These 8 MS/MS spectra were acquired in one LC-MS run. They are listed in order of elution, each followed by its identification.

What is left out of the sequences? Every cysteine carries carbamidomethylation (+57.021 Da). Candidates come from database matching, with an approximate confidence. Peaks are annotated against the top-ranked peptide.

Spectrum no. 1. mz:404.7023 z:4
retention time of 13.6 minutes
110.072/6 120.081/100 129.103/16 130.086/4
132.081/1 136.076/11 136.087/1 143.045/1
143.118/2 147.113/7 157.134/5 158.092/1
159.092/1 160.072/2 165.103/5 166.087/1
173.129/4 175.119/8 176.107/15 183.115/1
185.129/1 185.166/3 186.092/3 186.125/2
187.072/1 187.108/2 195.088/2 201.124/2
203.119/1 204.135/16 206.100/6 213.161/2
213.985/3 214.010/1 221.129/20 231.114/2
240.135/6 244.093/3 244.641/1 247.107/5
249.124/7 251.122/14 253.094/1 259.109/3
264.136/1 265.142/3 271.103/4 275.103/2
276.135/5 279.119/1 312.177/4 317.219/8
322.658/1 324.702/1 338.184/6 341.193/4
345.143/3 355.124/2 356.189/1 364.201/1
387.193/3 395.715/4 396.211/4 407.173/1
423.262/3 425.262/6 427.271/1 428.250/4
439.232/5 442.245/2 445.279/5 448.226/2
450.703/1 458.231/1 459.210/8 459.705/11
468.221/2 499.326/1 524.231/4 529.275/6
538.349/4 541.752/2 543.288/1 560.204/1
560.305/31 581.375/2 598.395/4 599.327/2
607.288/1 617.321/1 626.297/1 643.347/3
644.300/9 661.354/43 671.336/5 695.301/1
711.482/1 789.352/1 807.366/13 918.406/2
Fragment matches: {"y1 +R": 175.119, "y2 +Y": 338.184, "y3 +T": 439.232, "b5": 599.327, "b6²⁺ +Q": 364.201, "y1-NH3": 158.092, "y5-H2O": 607.288, "b2-NH3": 183.115, "Imm-H": 110.072, "Imm-Y": 136.076}
Potential peptides:
#1 KAVYHQYTDATYR | very likely

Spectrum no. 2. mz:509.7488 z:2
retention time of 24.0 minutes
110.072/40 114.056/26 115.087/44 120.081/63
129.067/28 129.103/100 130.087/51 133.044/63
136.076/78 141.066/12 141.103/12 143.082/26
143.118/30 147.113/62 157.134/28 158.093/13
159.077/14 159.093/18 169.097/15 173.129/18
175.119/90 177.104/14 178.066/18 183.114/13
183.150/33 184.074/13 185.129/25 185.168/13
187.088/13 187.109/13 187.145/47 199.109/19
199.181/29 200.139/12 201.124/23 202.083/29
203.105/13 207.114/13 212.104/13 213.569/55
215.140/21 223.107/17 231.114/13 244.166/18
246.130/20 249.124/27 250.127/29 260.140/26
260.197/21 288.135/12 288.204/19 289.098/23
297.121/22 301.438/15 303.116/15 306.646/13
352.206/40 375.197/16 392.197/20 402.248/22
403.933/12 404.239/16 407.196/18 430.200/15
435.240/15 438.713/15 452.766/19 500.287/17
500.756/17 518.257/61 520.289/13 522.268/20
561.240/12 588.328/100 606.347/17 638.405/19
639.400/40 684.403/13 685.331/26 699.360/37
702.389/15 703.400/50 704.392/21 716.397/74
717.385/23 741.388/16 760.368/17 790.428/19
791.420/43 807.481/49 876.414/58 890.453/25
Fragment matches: {"y1 +R": 175.119, "y2 +I": 288.204, "y3 +N": 402.248, "y4 +W": 588.328, "y6 +CQ": 876.414, "y6²⁺": 438.713, "b2 +AA": 143.082, "b3 +C": 303.116, "y1-NH3": 158.093, "y5-NH3": 699.360, "y6-NH3²⁺": 430.200, "a2": 115.087, "Imm-C(cam)": 133.044, "Imm-W": 159.093}
Potential peptides:
#1 AACQWNIR | near certain

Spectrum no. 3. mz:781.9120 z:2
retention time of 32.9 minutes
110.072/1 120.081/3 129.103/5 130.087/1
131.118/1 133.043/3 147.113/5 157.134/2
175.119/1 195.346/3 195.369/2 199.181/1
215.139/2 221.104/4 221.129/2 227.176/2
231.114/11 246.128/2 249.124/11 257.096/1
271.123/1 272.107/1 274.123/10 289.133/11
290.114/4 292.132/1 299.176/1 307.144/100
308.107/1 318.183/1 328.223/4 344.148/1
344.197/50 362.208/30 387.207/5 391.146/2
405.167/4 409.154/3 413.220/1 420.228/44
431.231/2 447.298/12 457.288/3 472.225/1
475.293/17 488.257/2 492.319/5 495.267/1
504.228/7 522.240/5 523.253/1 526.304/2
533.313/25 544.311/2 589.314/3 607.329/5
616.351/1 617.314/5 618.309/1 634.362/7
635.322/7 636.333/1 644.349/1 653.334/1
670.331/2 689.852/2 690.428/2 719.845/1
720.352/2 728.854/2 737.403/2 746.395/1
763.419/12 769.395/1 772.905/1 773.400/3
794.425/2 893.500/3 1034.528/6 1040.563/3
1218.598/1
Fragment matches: {"y1 +K": 147.113, "y8": 794.425, "y9 +V": 893.500, "y10 +F": 1040.563, "y11²⁺ +H": 589.314, "y13²⁺ +SN": 689.852, "y14²⁺ +I": 746.395, "b6": 670.331, "b7 +V": 769.395, "y1-H2O": 129.103, "y1-NH3": 130.087, "a2": 157.134, "precursor-H2O²⁺": 772.905, "precursor-NH3²⁺": 773.400, "Imm-H": 110.072, "Imm-F": 120.081}
Potential peptides:
#1 AISNHFVSATTSSLK | very likely

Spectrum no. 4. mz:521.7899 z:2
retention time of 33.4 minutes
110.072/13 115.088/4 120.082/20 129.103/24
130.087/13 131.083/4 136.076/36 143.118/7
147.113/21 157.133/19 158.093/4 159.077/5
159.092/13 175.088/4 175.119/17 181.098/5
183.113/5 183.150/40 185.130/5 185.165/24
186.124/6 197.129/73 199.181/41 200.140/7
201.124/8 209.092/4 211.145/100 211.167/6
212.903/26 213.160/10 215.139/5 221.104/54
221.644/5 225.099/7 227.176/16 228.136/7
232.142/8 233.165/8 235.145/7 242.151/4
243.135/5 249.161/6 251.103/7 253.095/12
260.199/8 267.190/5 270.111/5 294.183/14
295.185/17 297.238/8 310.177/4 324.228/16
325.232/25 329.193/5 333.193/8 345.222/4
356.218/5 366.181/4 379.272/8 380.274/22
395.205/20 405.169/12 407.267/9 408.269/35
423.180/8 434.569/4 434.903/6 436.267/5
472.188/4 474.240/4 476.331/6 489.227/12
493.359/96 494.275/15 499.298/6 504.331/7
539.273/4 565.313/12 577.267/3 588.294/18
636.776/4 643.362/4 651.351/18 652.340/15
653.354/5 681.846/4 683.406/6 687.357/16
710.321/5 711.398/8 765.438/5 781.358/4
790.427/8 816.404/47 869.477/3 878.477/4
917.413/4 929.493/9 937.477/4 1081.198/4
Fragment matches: {"y1 +R": 175.119, "y3 +GP": 329.193, "y4 +C": 489.227, "y5 +V": 588.294, "y6 +V": 687.357, "y7 +E": 816.404, "y8 +L": 929.493, "b2 +LL": 227.176, "b3 +E": 356.218, "y1-NH3": 158.093, "a2": 199.181}
Potential peptides:
#1 LLEVVCGPR | very likely

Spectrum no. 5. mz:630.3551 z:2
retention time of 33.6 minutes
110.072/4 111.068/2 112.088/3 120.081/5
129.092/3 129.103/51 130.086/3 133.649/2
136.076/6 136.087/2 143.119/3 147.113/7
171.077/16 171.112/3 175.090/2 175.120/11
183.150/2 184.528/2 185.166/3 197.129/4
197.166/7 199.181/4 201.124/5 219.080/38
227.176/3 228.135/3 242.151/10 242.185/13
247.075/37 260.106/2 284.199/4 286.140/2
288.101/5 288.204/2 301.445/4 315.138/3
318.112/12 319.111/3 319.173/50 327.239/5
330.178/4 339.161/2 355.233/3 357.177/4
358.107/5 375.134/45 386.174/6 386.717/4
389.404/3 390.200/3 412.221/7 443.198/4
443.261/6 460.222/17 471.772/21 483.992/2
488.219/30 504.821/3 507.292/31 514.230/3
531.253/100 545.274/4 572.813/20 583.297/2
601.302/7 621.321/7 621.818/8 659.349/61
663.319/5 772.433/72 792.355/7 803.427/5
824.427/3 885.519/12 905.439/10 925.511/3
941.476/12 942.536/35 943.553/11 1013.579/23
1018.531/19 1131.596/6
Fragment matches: {"y1 +K": 147.113, "y4 +GGE": 390.200, "y6 +LC": 663.319, "y7 +E": 792.355, "y8 +L": 905.439, "y9 +L": 1018.531, "y10 +I": 1131.596, "b2 +KI": 242.185, "y1-H2O": 129.103, "y1-NH3": 130.086}
Potential peptides:
#1 KILLELCGGEK | very likely
Probably mixed in: DMAGLLKPDSGR (2+, m/z 630.33): y1 175.120, b2 247.075, b3 318.112, y3 319.173, b4 375.134, b5 488.219, y5 531.253, b6 601.302, y6 659.349, y7 772.433, y8 885.519, b9 941.476, y9 942.536, y10 1013.579

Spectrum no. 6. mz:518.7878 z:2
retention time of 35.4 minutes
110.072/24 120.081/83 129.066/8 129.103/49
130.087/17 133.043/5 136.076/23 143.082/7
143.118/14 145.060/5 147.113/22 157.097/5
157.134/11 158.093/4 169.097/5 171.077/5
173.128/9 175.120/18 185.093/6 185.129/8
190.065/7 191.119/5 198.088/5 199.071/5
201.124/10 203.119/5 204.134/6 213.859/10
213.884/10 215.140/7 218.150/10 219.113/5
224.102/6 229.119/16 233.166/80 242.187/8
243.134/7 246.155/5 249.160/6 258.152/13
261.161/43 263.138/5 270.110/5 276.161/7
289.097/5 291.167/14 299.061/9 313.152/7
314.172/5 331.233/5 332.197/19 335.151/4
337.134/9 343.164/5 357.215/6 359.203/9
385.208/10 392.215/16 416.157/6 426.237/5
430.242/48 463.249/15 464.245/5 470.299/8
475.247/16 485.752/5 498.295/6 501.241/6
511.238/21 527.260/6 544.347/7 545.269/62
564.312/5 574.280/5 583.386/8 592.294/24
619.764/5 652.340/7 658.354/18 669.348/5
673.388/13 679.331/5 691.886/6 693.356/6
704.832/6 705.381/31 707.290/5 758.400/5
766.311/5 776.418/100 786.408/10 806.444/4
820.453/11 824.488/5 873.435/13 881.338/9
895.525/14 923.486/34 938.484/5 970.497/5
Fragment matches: {"y1 +K": 147.113, "y2 +G": 204.134, "y3 +S": 291.167, "y4 +T": 392.215, "y5 +A": 463.249, "y6 +E": 592.294, "y7 +L": 705.381, "y8 +A": 776.418, "y9 +F": 923.486, "b2 +IF": 261.161, "b3 +A": 332.197, "y1-H2O": 129.103, "y1-NH3": 130.087, "y6-H2O": 574.280, "y8-H2O": 758.400, "a2": 233.166, "int ALE": 314.172, "int ALEA": 385.208, "Imm-F": 120.081}
Potential peptides:
#1 IFALEATSGK | near certain

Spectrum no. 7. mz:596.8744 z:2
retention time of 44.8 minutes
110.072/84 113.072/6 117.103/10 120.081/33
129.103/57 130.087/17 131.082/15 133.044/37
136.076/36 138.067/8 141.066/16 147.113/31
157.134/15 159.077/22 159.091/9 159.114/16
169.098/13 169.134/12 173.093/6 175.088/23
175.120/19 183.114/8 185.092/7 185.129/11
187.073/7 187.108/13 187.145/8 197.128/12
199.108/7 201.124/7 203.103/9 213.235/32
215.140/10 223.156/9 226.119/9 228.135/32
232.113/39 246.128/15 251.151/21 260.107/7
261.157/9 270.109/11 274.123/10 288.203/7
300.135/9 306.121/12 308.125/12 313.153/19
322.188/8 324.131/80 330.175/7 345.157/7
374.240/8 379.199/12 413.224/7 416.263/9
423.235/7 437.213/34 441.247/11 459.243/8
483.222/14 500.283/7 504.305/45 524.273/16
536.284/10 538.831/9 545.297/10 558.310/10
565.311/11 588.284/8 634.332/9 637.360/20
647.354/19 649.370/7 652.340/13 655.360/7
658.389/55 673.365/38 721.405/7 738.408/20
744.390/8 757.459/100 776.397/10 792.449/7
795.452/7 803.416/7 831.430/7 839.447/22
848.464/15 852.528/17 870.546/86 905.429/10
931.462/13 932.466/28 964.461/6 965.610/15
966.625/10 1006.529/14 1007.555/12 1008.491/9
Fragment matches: {"y1 +K": 147.113, "y8": 852.528, "y9 +I": 965.610, "b2 +VQ": 228.135, "y1-H2O": 129.103, "y1-NH3": 130.087, "y10-NH3²⁺": 538.831, "Imm-H": 110.072}
Potential peptides:
#1 VQITHIAGLIK | very likely

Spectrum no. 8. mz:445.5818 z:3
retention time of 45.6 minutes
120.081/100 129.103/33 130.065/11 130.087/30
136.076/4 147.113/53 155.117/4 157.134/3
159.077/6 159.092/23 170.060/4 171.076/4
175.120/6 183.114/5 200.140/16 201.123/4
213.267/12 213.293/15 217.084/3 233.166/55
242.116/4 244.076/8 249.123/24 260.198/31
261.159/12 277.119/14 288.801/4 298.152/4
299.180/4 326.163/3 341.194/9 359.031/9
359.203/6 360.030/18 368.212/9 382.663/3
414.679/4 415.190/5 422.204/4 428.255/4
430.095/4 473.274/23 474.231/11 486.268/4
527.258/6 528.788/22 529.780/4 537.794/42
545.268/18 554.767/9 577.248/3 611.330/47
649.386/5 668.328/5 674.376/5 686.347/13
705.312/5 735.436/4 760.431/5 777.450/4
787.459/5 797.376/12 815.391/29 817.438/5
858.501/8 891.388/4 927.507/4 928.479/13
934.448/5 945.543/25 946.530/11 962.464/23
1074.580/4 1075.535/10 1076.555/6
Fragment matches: {"y1 +K": 147.113, "y2 +I": 260.198, "y5 +REE": 674.376, "y6 +L": 787.459, "y7 +A": 858.501, "y8 +S": 945.543, "y8²⁺": 473.274, "y9 +E": 1074.580, "y9²⁺": 537.794, "y10²⁺ +F": 611.330, "b2 +LF": 261.159, "b9": 1075.535, "y1-H2O": 129.103, "y1-NH3": 130.087, "y8-H2O": 927.507, "y9-H2O²⁺": 528.788, "b8-H2O": 928.479, "a2": 233.166, "int SA": 159.077, "int ES": 217.084, "int FE-CO": 249.123, "int FE": 277.119, "Imm-F": 120.081}
Potential peptides:
#1 LFESALREEIK | near certain

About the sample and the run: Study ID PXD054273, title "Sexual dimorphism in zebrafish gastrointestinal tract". The sample originates from Danio rerio. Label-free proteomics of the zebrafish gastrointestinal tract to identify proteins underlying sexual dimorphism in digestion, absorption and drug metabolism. The sample: material: gastrointestinal tract. The digesting enzyme was trypsin. Instrument: Q Exactive HF, HCD.